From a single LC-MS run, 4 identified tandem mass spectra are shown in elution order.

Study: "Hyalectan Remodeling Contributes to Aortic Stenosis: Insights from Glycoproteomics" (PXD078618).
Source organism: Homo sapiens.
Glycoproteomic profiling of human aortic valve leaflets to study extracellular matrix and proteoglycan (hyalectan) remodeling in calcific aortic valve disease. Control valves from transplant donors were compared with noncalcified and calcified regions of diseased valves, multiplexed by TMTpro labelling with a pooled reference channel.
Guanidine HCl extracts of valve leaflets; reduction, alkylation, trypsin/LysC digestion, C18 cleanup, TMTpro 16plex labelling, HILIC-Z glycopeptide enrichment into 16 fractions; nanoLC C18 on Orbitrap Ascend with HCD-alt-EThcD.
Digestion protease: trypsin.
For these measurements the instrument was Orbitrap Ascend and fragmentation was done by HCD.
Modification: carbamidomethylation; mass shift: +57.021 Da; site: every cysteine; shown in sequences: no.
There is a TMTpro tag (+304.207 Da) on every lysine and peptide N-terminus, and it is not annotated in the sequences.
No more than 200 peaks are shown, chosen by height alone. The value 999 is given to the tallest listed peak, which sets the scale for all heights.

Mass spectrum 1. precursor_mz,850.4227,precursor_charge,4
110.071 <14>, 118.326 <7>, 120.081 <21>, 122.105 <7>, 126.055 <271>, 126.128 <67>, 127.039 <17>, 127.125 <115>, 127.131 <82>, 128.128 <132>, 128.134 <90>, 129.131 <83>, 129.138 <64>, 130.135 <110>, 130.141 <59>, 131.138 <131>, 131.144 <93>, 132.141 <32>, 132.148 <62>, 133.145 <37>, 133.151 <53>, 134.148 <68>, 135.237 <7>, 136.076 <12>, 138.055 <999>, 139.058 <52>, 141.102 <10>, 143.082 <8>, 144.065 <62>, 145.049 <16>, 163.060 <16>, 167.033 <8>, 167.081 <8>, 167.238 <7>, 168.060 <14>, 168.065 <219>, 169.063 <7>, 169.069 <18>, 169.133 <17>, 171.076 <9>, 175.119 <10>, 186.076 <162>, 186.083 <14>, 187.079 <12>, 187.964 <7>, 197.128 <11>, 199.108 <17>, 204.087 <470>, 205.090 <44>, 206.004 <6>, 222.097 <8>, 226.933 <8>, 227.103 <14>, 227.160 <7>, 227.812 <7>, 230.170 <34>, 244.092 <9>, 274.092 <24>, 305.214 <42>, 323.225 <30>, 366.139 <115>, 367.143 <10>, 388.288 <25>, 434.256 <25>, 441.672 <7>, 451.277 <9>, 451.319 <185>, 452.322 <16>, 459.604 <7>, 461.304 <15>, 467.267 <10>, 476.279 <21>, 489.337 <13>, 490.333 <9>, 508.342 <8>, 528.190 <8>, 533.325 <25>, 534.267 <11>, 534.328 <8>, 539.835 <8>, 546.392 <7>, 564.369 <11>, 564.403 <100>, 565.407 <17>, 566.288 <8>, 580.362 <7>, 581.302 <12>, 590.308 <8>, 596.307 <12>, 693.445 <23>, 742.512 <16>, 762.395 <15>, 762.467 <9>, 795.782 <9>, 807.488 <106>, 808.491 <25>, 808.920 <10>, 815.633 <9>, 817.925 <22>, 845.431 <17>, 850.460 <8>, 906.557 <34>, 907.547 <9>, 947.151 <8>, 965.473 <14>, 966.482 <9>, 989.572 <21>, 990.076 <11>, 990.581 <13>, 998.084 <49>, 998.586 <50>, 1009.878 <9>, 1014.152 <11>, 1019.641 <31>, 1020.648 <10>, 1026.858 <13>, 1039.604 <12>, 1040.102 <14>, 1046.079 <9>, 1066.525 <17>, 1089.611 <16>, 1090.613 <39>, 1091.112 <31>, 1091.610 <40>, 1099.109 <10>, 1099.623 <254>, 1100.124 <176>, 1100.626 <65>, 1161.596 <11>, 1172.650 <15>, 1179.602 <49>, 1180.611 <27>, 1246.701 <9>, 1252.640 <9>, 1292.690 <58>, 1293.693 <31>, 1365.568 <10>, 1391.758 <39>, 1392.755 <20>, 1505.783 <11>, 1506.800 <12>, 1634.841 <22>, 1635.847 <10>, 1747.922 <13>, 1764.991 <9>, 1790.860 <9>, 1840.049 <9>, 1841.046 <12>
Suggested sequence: EVN[Glycan:HexNAc3Hex4Fuc1]DTLLVNELK
Certainty: very likely, 90%
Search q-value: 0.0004
Source protein: Periostin (POSTN, Q15063)
Residues: 597-608
Neutral mass: 3397.662 Da
Peak assignments: 451.319 -> y1+ | 564.403 -> y2+ | 693.445 -> y3+ | 807.488 -> y4+ | 906.557 -> y5+ | 1019.641 -> y6+ | 434.256 -> b1+ | 533.325 -> b2+ | 762.395 -> b4+ | 1089.611 -> b7+ | 546.392 -> y2-H2O+ | 845.431 -> b5-H2O+ | 138.055 -> ox HexNAc fragment | 144.065 -> ox HexNAc fragment | 168.065 -> ox HexNAc-2H2O | 186.076 -> ox HexNAc-H2O | 204.087 -> ox HexNAc | 366.139 -> ox HexHexNAc | 998.084 -> Y0++ | 1099.623 -> Y1++ | 1172.650 -> Y1+Fuc++ | 244.092 -> int. NE | 305.214 -> intact tag | 126.128 -> tag reporter | 127.125 -> tag reporter | 127.131 -> tag reporter | 128.128 -> tag reporter | 128.134 -> tag reporter | 129.131 -> tag reporter | 129.138 -> tag reporter | 130.135 -> tag reporter | 130.141 -> tag reporter | 131.138 -> tag reporter | 131.144 -> tag reporter | 132.141 -> tag reporter | 132.148 -> tag reporter | 133.145 -> tag reporter | 133.151 -> tag reporter | 134.148 -> tag reporter | 139.058 -> ox HexNAc fragment M+1 | 169.069 -> ox HexNAc-2H2O M+1 | 187.079 -> ox HexNAc-H2O M+1 | 205.090 -> ox HexNAc M+1 | 367.143 -> ox HexHexNAc M+1 | 452.322 -> y1+ M+1 | 534.328 -> b2+ M+1 | 565.407 -> y2+ M+1 | 808.491 -> y4+ M+1 | 998.586 -> Y0++ M+1 | 1020.648 -> y6+ M+1 | 1100.124 -> Y1++ M+1 | 1100.626 -> Y1++ M+2

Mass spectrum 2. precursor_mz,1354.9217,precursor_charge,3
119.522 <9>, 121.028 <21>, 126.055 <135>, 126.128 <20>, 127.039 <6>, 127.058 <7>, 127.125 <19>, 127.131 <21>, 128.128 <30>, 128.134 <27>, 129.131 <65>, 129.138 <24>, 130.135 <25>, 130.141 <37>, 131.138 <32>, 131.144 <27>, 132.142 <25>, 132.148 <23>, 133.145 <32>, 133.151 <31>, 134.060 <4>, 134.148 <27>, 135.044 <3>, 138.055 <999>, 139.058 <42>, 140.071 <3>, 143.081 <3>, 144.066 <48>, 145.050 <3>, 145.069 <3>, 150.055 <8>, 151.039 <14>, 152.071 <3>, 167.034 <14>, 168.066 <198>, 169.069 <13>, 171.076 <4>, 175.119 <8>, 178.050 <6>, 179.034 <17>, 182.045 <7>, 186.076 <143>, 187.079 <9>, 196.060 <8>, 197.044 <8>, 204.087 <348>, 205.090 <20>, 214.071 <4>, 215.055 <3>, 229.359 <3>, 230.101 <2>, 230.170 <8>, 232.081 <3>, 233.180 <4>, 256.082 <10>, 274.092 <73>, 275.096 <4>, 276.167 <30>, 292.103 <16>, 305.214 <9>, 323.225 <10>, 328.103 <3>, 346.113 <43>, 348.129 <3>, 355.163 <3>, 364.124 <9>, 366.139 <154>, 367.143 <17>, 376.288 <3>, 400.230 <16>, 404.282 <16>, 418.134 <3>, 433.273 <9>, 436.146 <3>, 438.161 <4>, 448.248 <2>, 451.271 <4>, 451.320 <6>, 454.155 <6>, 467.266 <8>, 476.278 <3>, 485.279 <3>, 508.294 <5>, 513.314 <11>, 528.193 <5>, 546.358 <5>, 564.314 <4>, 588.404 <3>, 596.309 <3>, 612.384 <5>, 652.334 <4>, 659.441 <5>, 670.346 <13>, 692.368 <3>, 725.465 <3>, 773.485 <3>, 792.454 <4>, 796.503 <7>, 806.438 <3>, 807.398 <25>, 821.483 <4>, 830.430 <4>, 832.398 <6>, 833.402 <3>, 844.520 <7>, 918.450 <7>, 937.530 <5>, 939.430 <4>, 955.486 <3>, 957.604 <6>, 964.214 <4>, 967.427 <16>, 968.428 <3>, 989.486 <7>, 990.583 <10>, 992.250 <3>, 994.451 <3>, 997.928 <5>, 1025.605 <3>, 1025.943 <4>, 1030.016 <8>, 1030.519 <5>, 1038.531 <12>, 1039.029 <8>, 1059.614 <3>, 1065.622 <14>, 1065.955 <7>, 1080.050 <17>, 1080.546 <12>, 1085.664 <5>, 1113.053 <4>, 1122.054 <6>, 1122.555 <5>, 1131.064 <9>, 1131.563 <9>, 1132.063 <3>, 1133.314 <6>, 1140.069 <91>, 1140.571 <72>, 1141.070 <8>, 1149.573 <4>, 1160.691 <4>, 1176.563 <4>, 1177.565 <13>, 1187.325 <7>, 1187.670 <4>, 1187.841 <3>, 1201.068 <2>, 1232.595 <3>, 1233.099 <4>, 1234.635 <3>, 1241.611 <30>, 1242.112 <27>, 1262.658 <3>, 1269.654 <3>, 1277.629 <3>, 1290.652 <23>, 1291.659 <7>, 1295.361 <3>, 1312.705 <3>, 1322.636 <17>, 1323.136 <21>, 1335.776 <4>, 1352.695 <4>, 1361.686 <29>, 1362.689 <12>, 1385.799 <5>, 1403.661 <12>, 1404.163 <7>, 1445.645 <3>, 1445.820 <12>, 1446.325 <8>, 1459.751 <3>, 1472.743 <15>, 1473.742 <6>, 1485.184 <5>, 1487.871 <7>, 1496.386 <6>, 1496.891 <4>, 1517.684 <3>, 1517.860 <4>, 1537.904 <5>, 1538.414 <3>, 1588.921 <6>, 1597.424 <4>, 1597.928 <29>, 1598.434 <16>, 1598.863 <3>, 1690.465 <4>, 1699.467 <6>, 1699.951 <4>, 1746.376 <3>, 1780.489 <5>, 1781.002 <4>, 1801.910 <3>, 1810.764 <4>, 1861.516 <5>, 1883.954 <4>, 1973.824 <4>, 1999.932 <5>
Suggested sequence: VCQDCPLLAPLNDTR, glycosylated (about 1986 Da of glycan, composition uncertain), taking the precursor as the M+1 isotope peak
Certainty: very likely, 90%
Neutral mass: 4061.743 Da
Peak assignments: 276.167 -> y2+ | 404.282 -> b1+ | 807.398 -> b4+ | 967.427 -> b5+ | 1177.565 -> b7+ | 1290.652 -> b8+ | 1361.686 -> b9+ | 939.430 -> a5+ | 1149.573 -> a7+ | 1262.658 -> a8+ | 138.055 -> ox HexNAc fragment | 144.066 -> ox HexNAc fragment | 168.066 -> ox HexNAc-2H2O | 186.076 -> ox HexNAc-H2O | 204.087 -> ox HexNAc | 274.092 -> ox NeuAc-H2O | 292.103 -> ox NeuAc | 366.139 -> ox HexHexNAc | 1038.531 -> Y0++ | 1140.069 -> Y1++ | 1241.611 -> Y2++ | 1322.636 -> Y3++ | 1403.661 -> Y4++ | 305.214 -> intact tag | 126.128 -> tag reporter | 127.125 -> tag reporter | 127.131 -> tag reporter | 128.128 -> tag reporter | 128.134 -> tag reporter | 129.131 -> tag reporter | 129.138 -> tag reporter | 130.135 -> tag reporter | 130.141 -> tag reporter | 131.138 -> tag reporter | 131.144 -> tag reporter | 132.142 -> tag reporter | 132.148 -> tag reporter | 133.145 -> tag reporter | 133.151 -> tag reporter | 134.148 -> tag reporter | 139.058 -> ox HexNAc fragment M+1 | 145.069 -> ox HexNAc fragment M+1 | 169.069 -> ox HexNAc-2H2O M+1 | 187.079 -> ox HexNAc-H2O M+1 | 205.090 -> ox HexNAc M+1 | 275.096 -> ox NeuAc-H2O M+1 | 367.143 -> ox HexHexNAc M+1 | 968.428 -> b5+ M+1 | 1039.029 -> Y0++ M+1 | 1140.571 -> Y1++ M+1 | 1141.070 -> Y1++ M+2 | 1242.112 -> Y2++ M+1 | 1291.659 -> b8+ M+1 | 1323.136 -> Y3++ M+1 | 1362.689 -> b9+ M+1 | 1404.163 -> Y4++ M+1

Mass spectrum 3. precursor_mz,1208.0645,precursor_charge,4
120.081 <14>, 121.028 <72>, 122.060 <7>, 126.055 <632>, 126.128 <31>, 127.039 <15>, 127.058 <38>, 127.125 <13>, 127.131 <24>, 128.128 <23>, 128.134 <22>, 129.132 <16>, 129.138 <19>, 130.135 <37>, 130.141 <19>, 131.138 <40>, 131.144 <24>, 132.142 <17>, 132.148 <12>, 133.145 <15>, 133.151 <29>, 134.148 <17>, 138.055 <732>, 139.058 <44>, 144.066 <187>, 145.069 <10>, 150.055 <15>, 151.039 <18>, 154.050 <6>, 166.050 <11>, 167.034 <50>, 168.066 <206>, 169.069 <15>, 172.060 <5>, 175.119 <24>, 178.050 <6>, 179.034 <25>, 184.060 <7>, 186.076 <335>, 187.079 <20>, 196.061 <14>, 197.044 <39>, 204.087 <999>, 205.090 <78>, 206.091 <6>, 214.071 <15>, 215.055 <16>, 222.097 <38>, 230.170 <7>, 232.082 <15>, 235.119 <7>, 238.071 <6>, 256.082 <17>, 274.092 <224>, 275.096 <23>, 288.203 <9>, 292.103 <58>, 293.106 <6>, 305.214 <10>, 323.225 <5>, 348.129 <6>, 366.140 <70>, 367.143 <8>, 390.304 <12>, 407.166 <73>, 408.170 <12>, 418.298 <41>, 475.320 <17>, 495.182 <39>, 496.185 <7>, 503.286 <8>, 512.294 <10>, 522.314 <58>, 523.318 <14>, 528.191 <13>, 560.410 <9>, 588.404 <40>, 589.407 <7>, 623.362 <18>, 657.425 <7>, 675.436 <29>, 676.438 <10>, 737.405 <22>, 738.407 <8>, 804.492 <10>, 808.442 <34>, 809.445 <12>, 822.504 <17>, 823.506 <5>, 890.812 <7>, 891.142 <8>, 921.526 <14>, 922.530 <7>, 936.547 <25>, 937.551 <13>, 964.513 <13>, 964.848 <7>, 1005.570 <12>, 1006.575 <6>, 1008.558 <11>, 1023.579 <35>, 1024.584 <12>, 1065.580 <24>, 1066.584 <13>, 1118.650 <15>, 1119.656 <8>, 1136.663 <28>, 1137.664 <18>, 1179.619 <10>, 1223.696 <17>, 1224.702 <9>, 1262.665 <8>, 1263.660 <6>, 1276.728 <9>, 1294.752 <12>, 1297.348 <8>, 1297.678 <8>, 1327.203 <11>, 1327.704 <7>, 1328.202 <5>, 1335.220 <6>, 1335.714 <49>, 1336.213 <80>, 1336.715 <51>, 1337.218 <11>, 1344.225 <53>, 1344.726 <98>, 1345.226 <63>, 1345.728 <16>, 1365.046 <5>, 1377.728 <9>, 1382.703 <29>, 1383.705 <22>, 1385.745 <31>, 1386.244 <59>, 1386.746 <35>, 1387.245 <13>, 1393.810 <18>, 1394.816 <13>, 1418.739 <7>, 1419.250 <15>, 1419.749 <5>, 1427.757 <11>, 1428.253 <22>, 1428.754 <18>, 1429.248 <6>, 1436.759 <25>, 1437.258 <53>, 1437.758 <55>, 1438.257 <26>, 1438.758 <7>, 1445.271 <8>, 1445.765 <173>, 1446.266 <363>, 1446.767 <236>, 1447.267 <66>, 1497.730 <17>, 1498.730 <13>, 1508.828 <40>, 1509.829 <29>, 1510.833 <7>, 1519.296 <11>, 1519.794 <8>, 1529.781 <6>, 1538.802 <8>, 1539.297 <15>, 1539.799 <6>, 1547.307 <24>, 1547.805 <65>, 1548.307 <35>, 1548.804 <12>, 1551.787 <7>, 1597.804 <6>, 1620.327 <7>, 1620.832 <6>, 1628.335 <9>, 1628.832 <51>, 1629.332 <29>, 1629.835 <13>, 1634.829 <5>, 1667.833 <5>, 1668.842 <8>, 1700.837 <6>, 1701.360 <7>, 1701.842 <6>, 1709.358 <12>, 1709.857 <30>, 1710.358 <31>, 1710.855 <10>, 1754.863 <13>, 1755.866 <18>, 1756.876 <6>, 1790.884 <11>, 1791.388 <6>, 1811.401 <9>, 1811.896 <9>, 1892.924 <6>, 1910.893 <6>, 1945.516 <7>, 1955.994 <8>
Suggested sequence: LGLSFNSISAVDNGSLANTPHLR carrying about 2142 Da of N-glycan of unsettled composition
Certainty: very likely, 90%
Neutral mass: 4828.229 Da
Peak assignments: 175.119 -> y1+ | 522.314 -> y4+ | 623.362 -> y5+ | 737.405 -> y6+ | 808.442 -> y7+ | 921.526 -> y8+ | 1008.558 -> y9+ | 1065.580 -> y10+ | 418.298 -> b1+ | 475.320 -> b2+ | 588.404 -> b3+ | 675.436 -> b4+ | 822.504 -> b5+ | 936.547 -> b6+ | 1023.579 -> b7+ | 1136.663 -> b8+ | 1223.696 -> b9+ | 1393.810 -> b11+ | 1508.828 -> b12+ | 1005.570 -> b7-H2O+ | 1118.650 -> b8-H2O+ | 390.304 -> a1+ | 138.055 -> ox HexNAc fragment | 144.066 -> ox HexNAc fragment | 168.066 -> ox HexNAc-2H2O | 186.076 -> ox HexNAc-H2O | 204.087 -> ox HexNAc | 274.092 -> ox NeuAc-H2O | 292.103 -> ox NeuAc | 366.140 -> ox HexHexNAc | 528.191 -> ox Hex2HexNAc | 1344.225 -> Y0++ | 1445.765 -> Y1++ | 1547.307 -> Y2++ | 1709.358 -> Y4++ | 235.119 -> int. PH | 120.081 -> F immonium | 305.214 -> intact tag | 126.128 -> tag reporter | 127.125 -> tag reporter | 127.131 -> tag reporter | 128.128 -> tag reporter | 128.134 -> tag reporter | 129.132 -> tag reporter | 129.138 -> tag reporter | 130.135 -> tag reporter | 130.141 -> tag reporter | 131.138 -> tag reporter | 131.144 -> tag reporter | 132.142 -> tag reporter | 132.148 -> tag reporter | 133.145 -> tag reporter | 133.151 -> tag reporter | 134.148 -> tag reporter | 139.058 -> ox HexNAc fragment M+1 | 145.069 -> ox HexNAc fragment M+1 | 169.069 -> ox HexNAc-2H2O M+1 | 187.079 -> ox HexNAc-H2O M+1 | 205.090 -> ox HexNAc M+1 | 206.091 -> ox HexNAc M+2 | 275.096 -> ox NeuAc-H2O M+1 | 293.106 -> ox NeuAc M+1 | 367.143 -> ox HexHexNAc M+1 | 523.318 -> y4+ M+1 | 589.407 -> b3+ M+1 | 676.438 -> b4+ M+1 | 738.407 -> y6+ M+1 | 809.445 -> y7+ M+1 | 823.506 -> b5+ M+1 | 922.530 -> y8+ M+1 | 937.551 -> b6+ M+1 | 1006.575 -> b7-H2O+ M+1 | 1024.584 -> b7+ M+1 | 1066.584 -> y10+ M+1 | 1119.656 -> b8-H2O+ M+1 | 1137.664 -> b8+ M+1 | 1224.702 -> b9+ M+1 | 1344.726 -> Y0++ M+1 | 1345.226 -> Y0++ M+2 | 1345.728 -> Y0++ M+3 | 1394.816 -> b11+ M+1 | 1446.266 -> Y1++ M+1 | 1446.767 -> Y1++ M+2 | 1447.267 -> Y1++ M+3 | 1509.829 -> b12+ M+1 | 1510.833 -> b12+ M+2 | 1547.805 -> Y2++ M+1 | 1548.307 -> Y2++ M+2 | 1548.804 -> Y2++ M+3 | 1709.857 -> Y4++ M+1 | 1710.358 -> Y4++ M+2 | 1710.855 -> Y4++ M+3

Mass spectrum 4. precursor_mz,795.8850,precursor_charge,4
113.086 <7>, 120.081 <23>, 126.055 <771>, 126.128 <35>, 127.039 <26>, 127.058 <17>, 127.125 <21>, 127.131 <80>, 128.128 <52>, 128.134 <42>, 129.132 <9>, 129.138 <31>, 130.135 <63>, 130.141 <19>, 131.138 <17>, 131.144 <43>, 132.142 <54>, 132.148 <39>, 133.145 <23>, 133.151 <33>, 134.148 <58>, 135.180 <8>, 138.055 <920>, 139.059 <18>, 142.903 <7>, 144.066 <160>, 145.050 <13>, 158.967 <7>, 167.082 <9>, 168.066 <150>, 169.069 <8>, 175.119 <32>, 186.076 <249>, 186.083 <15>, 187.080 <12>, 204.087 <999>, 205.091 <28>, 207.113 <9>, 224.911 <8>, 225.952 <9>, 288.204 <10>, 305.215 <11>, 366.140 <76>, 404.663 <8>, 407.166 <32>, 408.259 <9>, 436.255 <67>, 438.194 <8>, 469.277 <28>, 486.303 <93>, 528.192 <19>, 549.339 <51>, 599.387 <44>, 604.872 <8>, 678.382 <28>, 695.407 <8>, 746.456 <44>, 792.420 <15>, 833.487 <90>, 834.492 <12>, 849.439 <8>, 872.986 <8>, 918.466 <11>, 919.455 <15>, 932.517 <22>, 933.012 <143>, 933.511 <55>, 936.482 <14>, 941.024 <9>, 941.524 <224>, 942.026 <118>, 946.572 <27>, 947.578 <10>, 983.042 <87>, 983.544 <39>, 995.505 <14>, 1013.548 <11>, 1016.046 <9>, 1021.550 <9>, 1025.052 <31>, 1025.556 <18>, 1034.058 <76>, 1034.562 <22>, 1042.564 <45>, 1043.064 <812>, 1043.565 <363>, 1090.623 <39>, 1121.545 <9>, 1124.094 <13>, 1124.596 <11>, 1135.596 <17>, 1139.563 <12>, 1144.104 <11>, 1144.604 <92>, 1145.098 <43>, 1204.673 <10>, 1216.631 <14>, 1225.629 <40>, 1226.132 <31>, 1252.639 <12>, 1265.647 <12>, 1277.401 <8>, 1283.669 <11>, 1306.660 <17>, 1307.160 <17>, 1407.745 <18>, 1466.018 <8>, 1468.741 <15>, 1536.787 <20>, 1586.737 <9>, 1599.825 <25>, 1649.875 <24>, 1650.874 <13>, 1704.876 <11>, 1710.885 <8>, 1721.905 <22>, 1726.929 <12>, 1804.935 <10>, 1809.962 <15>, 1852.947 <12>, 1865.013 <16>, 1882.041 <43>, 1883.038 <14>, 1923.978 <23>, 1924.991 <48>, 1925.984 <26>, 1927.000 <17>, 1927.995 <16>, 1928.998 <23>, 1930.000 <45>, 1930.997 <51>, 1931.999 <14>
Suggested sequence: MIEN[Glycan:HexNAc4Hex3]GSLSFLPTLR
Certainty: very likely, 90%
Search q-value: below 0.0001
Source protein: Biglycan (BGN, P21810)
Residues: 267-280
Neutral mass: 3179.511 Da
Peak assignments: 175.119 -> y1+ | 288.204 -> y2+ | 486.303 -> y4+ | 599.387 -> y5+ | 746.456 -> y6+ | 833.487 -> y7+ | 946.572 -> y8+ | 1090.623 -> y10+ | 436.255 -> b1+ | 549.339 -> b2+ | 678.382 -> b3+ | 792.420 -> b4+ | 936.482 -> b6+ | 1283.669 -> b9+ | 469.277 -> y4-NH3+ | 918.466 -> b6-H2O+ | 919.455 -> b6-NH3+ | 1265.647 -> b9-H2O+ | 138.055 -> ox HexNAc fragment | 144.066 -> ox HexNAc fragment | 168.066 -> ox HexNAc-2H2O | 186.076 -> ox HexNAc-H2O | 204.087 -> ox HexNAc | 366.140 -> ox HexHexNAc | 528.192 -> ox Hex2HexNAc | 941.524 -> Y0++ | 1043.064 -> Y1++ | 1144.604 -> Y2++ | 1225.629 -> Y3++ | 1306.660 -> Y4++ | 1882.041 -> Y0+ | 120.081 -> F immonium | 305.215 -> intact tag | 126.128 -> tag reporter | 127.125 -> tag reporter | 127.131 -> tag reporter | 128.128 -> tag reporter | 128.134 -> tag reporter | 129.132 -> tag reporter | 129.138 -> tag reporter | 130.135 -> tag reporter | 130.141 -> tag reporter | 131.138 -> tag reporter | 131.144 -> tag reporter | 132.142 -> tag reporter | 132.148 -> tag reporter | 133.145 -> tag reporter | 133.151 -> tag reporter | 134.148 -> tag reporter | 139.059 -> ox HexNAc fragment M+1 | 169.069 -> ox HexNAc-2H2O M+1 | 187.080 -> ox HexNAc-H2O M+1 | 205.091 -> ox HexNAc M+1 | 834.492 -> y7+ M+1 | 942.026 -> Y0++ M+1 | 947.578 -> y8+ M+1 | 1043.565 -> Y1++ M+1 | 1145.098 -> Y2++ M+1 | 1226.132 -> Y3++ M+1 | 1307.160 -> Y4++ M+1 | 1883.038 -> Y0+ M+1